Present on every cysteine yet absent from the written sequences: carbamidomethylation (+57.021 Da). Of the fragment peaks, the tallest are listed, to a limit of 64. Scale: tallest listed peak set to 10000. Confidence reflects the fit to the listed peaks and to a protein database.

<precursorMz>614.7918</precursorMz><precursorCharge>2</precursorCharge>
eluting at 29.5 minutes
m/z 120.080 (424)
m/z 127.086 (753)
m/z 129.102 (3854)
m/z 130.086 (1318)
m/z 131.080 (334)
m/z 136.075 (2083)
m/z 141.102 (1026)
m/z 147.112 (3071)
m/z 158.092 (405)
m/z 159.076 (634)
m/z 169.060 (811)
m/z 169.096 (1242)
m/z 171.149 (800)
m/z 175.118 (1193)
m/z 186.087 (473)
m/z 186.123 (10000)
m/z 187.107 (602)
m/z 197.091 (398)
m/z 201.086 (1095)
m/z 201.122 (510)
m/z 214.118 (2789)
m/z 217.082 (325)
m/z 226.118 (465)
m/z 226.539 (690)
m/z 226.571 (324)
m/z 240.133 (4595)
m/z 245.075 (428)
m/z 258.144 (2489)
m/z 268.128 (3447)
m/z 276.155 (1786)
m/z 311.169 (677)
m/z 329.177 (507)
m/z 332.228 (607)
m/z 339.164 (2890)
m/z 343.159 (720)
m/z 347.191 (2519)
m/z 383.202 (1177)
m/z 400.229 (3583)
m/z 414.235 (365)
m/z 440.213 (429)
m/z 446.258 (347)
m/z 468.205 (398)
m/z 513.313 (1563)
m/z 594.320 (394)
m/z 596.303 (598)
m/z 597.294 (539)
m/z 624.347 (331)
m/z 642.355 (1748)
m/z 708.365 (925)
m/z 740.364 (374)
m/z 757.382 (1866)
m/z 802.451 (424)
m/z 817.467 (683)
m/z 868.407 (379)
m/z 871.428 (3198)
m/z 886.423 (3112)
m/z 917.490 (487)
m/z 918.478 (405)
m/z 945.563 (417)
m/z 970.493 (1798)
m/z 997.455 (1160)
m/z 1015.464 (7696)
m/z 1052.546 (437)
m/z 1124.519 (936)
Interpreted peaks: 175.12 = y1 +R | 400.23 = y3 +PQ | 513.31 = y4 +L | 642.36 = y5 +E | 757.38 = y6 +D | 886.42 = y7 +E | 1015.46 = y8 +E | 214.12 = b2 +NV | 343.16 = b3 +E | 158.09 = y1-17 | 383.20 = y3-17 | 624.35 = y5-18 | 868.41 = y7-18 | 997.46 = y8-18 | 197.09 = b2-17 | 186.12 = a2 | 217.08 = int ED-28 | 226.12 = int PQ | 245.08 = int ED
ID: NVEEDELPQR
Certainty: 0.99
Competing matches: nothing close
Modified residues: none | Elemental formula: C50H81N15O21 | Share of listed intensity explained: 43% | Source protein: PDZ domain-containing protein (Ferpe_0387, H9UAI4) | Neutral mass: 1227.569 Da

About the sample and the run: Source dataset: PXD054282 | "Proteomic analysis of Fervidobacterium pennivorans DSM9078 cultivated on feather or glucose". The material is from Fervidobacterium pennivorans DSM 9078. Sample conditions: strain: DSM 9078; genome: CP003260. Enzymatic digestion was performed using trypsin. What were the spectra measured on? Orbitrap Exploris 480.